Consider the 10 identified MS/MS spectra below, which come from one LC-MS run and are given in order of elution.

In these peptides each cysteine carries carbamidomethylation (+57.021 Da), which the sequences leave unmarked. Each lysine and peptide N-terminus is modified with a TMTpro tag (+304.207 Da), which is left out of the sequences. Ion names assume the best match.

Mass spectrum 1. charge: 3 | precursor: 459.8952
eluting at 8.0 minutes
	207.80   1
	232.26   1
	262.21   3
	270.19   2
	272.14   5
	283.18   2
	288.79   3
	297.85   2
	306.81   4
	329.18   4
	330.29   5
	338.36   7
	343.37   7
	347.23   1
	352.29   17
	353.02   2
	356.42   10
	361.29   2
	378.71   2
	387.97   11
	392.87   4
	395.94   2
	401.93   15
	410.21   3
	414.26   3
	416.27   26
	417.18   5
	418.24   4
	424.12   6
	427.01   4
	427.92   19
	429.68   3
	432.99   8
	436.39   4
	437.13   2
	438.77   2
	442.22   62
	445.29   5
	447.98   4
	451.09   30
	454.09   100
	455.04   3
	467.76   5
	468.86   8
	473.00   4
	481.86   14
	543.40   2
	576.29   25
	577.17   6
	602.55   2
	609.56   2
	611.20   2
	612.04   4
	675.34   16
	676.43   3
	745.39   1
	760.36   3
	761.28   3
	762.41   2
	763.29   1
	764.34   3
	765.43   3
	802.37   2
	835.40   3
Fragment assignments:
- precursor-H2O+++, 454.09
- b1, 442.22
- y4, 416.27
- y5, 576.29
- b3++, 352.29
- y6 or a3, 675.34
- b4++, 401.93
- b5++, 481.86
- y8++, 468.86
- y6++, 338.36
- y5 isotope, 577.17
- y4 isotope, 417.18
- a1, 414.26
- y7, 835.40
- y5++, 288.79
- b2, 543.40
- b4, 802.37
Peptide call: HTCVCPSGR
Confidence: confident
Next best: n/a
Residues whose order the peaks leave open: P6-R9

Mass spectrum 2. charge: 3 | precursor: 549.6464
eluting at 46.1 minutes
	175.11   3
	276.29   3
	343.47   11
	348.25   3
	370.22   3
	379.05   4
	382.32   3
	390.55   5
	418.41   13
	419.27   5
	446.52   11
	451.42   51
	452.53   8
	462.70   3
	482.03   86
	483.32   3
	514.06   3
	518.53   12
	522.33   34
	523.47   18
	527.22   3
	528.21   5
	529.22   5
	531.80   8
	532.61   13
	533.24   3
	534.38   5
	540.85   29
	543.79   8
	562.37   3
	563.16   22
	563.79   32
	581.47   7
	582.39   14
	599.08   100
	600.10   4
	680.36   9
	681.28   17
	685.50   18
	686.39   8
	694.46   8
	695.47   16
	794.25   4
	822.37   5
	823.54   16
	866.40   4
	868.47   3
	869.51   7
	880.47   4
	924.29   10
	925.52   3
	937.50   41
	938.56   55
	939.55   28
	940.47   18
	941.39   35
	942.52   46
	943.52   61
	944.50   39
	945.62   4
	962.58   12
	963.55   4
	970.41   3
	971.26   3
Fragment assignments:
- b8++, 599.08
- b6++, 482.03
- y1, 451.42
- y2, 522.33
- b7++, 563.79
- y3, 685.50
- b6, 962.58
- b5++, 446.52
- y3++, 343.47
- precursor-H2O+++, 543.79
- y3 isotope, 686.39
- y1 isotope, 452.53
- b6 isotope, 963.55
- y4++, 379.05
- b4++, 382.32
Peptide call: TEVEQAYAK
Confidence: fairly confident
Next best: n/a
Residues whose order the peaks leave open: T1-E4

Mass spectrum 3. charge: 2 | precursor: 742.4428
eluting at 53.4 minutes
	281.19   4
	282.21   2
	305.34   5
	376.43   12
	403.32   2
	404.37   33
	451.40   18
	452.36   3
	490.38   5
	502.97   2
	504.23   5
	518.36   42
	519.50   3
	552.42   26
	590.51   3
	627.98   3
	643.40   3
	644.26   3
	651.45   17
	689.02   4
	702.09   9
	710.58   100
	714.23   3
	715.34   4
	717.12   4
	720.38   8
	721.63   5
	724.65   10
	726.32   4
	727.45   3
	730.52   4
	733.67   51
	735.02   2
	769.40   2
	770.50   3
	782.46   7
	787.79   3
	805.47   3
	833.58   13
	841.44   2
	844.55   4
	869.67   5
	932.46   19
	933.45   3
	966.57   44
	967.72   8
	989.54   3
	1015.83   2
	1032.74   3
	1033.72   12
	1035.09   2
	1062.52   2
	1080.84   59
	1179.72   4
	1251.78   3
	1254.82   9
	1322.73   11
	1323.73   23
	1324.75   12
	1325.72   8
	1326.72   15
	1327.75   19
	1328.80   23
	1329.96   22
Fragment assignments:
- y7, 1080.84
- precursor-H2O++, 733.67
- y6, 966.57
- b2, 518.36
- b1, 404.37
- y2, 552.42
- b6, 932.46
- y1, 451.40
- y3, 651.45
- b5, 833.58
- b7, 1033.72
- a1, 376.43
- y6 isotope, 967.72
- y4, 782.46
- y5, 869.67
- a2, 490.38
- b2 isotope, 519.50
- a5, 805.47
- b6 isotope, 933.45
- y1 isotope, 452.36
Peptide call: VNPSMVTK
Confidence: confident
Next best: n/a
Residues whose order the peaks leave open: none

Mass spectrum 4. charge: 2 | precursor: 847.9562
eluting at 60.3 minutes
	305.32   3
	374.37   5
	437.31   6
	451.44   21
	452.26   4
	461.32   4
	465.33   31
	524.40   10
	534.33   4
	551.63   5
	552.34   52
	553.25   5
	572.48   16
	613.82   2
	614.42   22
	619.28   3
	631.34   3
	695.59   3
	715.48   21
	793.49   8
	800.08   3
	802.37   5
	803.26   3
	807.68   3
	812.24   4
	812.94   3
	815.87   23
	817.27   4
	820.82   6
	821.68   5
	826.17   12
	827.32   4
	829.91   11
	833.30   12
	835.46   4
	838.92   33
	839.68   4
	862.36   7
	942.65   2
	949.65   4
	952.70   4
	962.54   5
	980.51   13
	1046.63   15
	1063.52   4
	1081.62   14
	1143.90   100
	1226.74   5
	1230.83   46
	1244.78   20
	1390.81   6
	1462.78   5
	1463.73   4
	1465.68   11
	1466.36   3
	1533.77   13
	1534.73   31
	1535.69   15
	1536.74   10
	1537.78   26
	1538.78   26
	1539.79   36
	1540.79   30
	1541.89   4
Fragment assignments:
- y7, 1143.90
- b2, 552.34
- y8, 1230.83
- precursor-H2O++, 838.92
- b1, 465.33
- y2, 614.42
- y1, 451.44
- y3, 715.48
- b8, 1244.78
- y7++, 572.48
- y6, 1046.63
- b7, 1081.62
- b6, 980.51
- a2, 524.40
- a1, 437.31
- b6-H2O, 962.54
- b8-H2O, 1226.74
- b2 isotope, 553.25
- b2-H2O, 534.33
- y5, 949.65
- b7-H2O, 1063.52
- y1 isotope, 452.26
- b3-H2O, 631.34
Peptide call: CSPPSFTYK
Confidence: confident
Next best: n/a
Residues whose order the peaks leave open: S5-F6

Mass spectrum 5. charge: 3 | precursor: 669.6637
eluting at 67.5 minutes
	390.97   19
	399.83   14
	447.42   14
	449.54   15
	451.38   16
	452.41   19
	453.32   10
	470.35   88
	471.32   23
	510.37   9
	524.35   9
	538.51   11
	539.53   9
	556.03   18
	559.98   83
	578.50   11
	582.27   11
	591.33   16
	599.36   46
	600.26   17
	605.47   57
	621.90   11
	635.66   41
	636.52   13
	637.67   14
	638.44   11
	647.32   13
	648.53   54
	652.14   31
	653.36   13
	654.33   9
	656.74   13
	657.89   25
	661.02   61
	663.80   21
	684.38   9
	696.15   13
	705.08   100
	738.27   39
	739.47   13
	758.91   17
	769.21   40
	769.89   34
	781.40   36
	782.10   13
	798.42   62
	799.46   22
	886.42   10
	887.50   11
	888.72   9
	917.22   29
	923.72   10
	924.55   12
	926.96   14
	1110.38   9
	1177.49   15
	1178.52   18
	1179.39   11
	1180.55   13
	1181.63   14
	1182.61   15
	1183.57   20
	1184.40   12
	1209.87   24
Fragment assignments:
- b9++, 705.08
- y4, 470.35
- y7, 798.42
- b7++, 605.47
- y5, 599.36
- y11++, 635.66
- b10++, 769.21
- b3, 738.27
- b13++, 917.22
- y4 isotope, 471.32
- y7 isotope, 799.46
- precursor-H2O+++, 663.80
- y5 isotope, 600.26
- y8++, 449.54
- y7++, 399.83
- b3 isotope, 739.47
- b6, 1110.38
Peptide call: SWCPDCVQAEPVVR
Confidence: fairly confident
Next best: n/a
Residues whose order the peaks leave open: S1-C3, P4-C6, Q8-A9, P11-V13

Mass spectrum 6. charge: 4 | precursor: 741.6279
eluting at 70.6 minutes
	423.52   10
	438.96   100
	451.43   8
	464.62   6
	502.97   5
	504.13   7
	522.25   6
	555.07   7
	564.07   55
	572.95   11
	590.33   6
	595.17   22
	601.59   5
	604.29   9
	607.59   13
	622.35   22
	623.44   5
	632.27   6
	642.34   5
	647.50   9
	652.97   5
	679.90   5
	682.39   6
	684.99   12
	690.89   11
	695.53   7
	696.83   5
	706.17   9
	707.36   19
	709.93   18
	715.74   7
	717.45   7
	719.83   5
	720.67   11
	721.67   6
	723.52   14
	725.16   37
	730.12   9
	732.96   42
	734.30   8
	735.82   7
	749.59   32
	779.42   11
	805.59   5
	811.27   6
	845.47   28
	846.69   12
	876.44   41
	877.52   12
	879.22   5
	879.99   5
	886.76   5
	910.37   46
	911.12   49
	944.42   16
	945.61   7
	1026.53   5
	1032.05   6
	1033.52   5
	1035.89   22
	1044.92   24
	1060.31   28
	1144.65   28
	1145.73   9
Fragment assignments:
- y8++, 438.96
- y17++, 910.37
- y8, 876.44
- y14++, 749.59
- b6, 845.47
- y20++, 1060.31
- b9, 1144.65
- b18++, 1044.92
- y8 isotope, 877.52
- y7, 779.42
- b4, 647.50
- b9 isotope, 1145.73
- b3, 590.33
- y6, 682.39
Peptide call: ATLGPTPTTPPQPPDPSQPPPGPM[+15.9949]QH
Confidence: fairly confident
Next best: n/a
Residues whose order the peaks leave open: A1-L3, P5-T6, P7-T9, P10-Q12, P13-Q18, P21-H26

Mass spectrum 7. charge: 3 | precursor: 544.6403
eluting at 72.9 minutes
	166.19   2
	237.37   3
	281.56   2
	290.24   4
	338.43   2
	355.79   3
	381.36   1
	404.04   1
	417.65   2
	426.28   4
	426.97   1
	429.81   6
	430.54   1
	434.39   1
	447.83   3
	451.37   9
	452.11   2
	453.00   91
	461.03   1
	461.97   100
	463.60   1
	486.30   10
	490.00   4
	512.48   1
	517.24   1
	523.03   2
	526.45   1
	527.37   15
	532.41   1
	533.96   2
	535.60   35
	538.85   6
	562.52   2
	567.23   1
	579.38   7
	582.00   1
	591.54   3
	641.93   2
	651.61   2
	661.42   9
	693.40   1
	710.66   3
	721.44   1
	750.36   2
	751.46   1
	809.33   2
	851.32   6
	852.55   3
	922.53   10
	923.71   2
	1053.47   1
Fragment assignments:
- b5++, 461.97
- b5-H2O++, 453.00
- b6++, 527.37
- b5, 922.53
- y1, 451.37
- y2, 579.38
- precursor-H2O+++, 538.85
- y2++, 290.24
- y3, 710.66
- b7++, 591.54
- y3++, 355.79
- b5 isotope, 923.71
Peptide call: NFQDIMQK
Confidence: fairly confident
Next best: n/a
Residues whose order the peaks leave open: N1-I5

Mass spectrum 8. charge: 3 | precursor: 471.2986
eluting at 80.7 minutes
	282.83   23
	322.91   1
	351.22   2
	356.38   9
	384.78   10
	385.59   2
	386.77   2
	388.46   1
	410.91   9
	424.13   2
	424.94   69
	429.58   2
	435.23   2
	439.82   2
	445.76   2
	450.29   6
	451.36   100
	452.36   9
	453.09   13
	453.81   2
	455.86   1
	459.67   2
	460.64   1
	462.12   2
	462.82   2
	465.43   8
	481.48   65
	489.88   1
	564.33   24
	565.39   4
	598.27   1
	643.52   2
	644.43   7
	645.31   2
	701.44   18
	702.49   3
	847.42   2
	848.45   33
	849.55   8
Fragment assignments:
- y1, 451.36
- b5++, 424.94
- b6++, 481.48
- b5, 848.45
- y2, 564.33
- y2++, 282.83
- b4, 701.44
- y4++, 384.78
- y3++, 356.38
- y1 isotope, 452.36
- precursor-H2O+++, 465.43
- b5 isotope, 849.55
- b3, 644.43
- y2 isotope, 565.39
- b4 isotope, 702.49
- b4++, 351.22
- b3 isotope, 645.31
Peptide call: EPLGFIK
Confidence: confident
Next best: n/a
Residues whose order the peaks leave open: E1-L3

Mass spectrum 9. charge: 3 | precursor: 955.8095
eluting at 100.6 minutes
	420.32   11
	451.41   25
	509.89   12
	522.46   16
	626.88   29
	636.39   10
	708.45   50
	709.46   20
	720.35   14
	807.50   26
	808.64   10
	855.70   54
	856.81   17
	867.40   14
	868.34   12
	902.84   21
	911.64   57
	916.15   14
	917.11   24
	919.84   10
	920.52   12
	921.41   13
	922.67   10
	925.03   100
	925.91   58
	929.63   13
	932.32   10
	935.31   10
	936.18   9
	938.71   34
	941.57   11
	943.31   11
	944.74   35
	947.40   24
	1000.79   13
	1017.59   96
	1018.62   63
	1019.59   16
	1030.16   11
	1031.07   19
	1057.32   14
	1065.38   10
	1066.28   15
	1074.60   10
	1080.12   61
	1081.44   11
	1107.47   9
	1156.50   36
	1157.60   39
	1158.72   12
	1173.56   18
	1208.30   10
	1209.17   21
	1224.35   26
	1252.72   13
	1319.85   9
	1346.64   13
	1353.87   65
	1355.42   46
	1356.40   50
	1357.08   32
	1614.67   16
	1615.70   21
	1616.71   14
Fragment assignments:
- b12++, 925.03
- y6, 1017.59
- y6 isotope, 1018.62
- y12++, 855.70
- y3, 708.45
- y16-H2O++, 1157.60
- b6, 1156.50
- y4, 807.50
- y1, 451.41
- y3 isotope, 709.46
- b10, 1614.67
- y2, 522.46
- b4, 867.40
- b3, 720.35
- b1, 420.32
- b14++, 1030.16
- b17++, 1208.30
- y4 isotope, 808.64
- y13++, 919.84
Peptide call: DNWFCEPCSNPHPLVWAK
Confidence: confident
Next best: n/a
Residues whose order the peaks leave open: N2-W3, P7-N10, P11-H12, P13-L14

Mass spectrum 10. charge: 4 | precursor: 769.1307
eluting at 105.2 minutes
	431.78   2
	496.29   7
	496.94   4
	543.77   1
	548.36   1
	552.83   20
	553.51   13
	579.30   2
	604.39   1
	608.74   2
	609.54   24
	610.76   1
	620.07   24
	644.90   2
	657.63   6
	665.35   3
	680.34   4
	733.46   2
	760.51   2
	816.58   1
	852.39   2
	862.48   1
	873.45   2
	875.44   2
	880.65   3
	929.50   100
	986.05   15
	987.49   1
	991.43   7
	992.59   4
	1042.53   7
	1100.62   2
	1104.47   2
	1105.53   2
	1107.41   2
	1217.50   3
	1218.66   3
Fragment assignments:
- b8++, 609.54
- y16+++, 620.07
- b7++, 552.83
- b6, 991.43
- b6 isotope, 992.59
- y15++, 880.65
- y11++, 665.35
- b8, 1217.50
- b8 isotope, 1218.66
- b7, 1104.47
- b7 isotope, 1105.53
Peptide call: GIEEEEILPGFILCDPNNLCHSGR
Confidence: fairly confident
Next best: n/a
Residues whose order the peaks leave open: G1-E6, G10-L13, C14-R24

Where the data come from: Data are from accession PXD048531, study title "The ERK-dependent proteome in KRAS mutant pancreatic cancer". Species of origin: Homo sapiens. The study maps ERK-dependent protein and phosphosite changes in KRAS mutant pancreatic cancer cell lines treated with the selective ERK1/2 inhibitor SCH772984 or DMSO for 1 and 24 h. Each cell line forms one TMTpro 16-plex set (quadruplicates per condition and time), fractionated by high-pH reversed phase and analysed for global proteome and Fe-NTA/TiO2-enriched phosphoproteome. Urea lysis, reduction/alkylation, LysC/trypsin digestion, TMTpro 16-plex labelling, high-pH RP fractionation (24 proteome fractions; Fe-NTA then TiO2 phosphoenrichment), nanoLC C18 120 min on Orbitrap Fusion Lumos, SPS-MS3 for proteome, HCD MS2 for phosphoproteome. Sample conditions: material: cultured cells; health: pancreatic ductal adenocarcinoma (KRAS mutant); extract: total peptides (global proteome); multiplexed conditions: SCH772984 1 uM vs vehicle (DMSO), 1 h and 24 h; fraction: 15. Digestion protease: trypsin. Fragmentation by CID; spectra measured on Orbitrap Fusion Lumos. MS2 resolution: low (0.5 m/z tolerance).